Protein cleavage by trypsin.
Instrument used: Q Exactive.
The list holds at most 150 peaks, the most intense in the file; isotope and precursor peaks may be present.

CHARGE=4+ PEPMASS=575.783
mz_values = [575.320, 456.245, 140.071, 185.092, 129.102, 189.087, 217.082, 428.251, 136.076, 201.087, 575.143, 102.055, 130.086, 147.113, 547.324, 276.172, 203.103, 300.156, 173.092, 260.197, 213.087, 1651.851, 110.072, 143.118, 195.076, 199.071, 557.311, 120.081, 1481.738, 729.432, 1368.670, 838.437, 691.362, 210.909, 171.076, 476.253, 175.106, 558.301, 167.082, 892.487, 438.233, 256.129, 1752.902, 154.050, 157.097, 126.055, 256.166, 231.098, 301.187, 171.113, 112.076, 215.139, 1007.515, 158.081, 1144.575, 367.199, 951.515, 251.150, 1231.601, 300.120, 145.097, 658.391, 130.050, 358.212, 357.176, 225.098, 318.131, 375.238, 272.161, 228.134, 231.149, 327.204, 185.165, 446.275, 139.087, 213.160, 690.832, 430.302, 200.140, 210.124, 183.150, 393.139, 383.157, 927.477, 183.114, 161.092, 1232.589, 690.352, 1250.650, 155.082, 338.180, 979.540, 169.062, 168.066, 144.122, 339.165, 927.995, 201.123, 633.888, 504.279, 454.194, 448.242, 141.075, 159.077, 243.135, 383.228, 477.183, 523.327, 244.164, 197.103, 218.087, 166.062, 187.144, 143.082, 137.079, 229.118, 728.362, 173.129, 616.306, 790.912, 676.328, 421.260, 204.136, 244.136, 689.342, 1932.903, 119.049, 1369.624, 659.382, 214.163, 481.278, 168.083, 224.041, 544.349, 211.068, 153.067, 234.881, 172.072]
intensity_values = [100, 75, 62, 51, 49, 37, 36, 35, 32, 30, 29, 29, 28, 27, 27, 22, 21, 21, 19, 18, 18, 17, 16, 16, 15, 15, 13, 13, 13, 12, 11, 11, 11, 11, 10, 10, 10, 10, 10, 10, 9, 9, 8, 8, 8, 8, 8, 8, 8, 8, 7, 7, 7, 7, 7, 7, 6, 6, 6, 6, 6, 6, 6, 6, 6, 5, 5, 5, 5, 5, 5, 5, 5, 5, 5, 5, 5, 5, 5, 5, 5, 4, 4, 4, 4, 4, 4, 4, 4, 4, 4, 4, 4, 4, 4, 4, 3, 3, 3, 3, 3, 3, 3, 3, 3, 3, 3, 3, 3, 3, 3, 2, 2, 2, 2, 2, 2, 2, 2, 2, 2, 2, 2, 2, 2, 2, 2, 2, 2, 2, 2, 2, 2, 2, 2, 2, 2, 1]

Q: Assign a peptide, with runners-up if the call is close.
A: ETSETTAVLHSHDYANNGLLK
Confidence: high
Competing matches: none

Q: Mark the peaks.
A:
| m/z | ion |
|---|---|
| 129.102 | y1-H2O |
| 136.076 | imm Y |
| 102.055 | a1 |
| 130.086 | y1-NH3 |
| 147.113 | y1 |
| 203.103 | a2 |
| 260.197 | y2 |
| 213.087 | b2-H2O |
| 1651.851 | y15 |
| 110.072 | imm H |
| 1481.738 | y13 |
| 729.432 | y7 |
| 1368.670 | y12 |
| 892.487 | y8 |
| 438.233 | y8-NH3 2+ |
| 1752.902 | y16 |
| 231.098 | b2 |
| 1007.515 | y9 |
| 1144.575 | y10 |
| 1231.601 | y11 |
| 300.120 | b3-H2O |
| 658.391 | y6 |
| 318.131 | b3 |
| 272.161 | int(TAV) |
| 430.302 | y4 |
| 927.477 | y17 2+ |
| 338.180 | int(LHS) |
| 477.183 | int(HSHD) |
| 187.144 | y3 2+ |
| 137.079 | imm Y 13C |
| 616.306 | y11 2+ |
| 790.912 | y14 2+ |
| 676.328 | y12-NH3 2+ |
| 544.349 | y5 |

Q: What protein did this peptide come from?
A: Probable oxidoreductase YyaE (yyaE, P37519), residues 93 to 113.